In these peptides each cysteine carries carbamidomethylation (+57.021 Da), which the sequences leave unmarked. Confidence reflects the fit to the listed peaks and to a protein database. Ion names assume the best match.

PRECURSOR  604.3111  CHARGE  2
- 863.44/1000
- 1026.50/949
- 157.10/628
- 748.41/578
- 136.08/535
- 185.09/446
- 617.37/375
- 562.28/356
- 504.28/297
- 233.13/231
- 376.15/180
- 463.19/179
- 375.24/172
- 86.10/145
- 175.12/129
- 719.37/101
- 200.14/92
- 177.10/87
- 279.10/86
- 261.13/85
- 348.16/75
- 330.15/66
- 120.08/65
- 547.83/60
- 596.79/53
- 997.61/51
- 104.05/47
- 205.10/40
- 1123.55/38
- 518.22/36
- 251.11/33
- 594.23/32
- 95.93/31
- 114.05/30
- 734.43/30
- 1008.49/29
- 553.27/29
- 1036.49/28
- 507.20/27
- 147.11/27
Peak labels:
* 147.11 = y1
* 719.37 = y6
* 205.10 = b2
* 376.15 = b4
* 200.14 = y2-H2O
* 177.10 = a2
* 86.10 = immonium L/I
* 104.05 = immonium M
* 120.08 = immonium F
Shortlist:
#1 GFGNLPICMAK, probability 30%

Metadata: The sample was taken from Homo sapiens. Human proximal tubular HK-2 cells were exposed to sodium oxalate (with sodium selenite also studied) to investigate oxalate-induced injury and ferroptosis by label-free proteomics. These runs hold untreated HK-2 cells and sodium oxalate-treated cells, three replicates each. Experimental condition: strain: HK-2; material: cells. Proteolysis: trypsin. For these measurements the instrument was Q Exactive and fragmentation was done by HCD.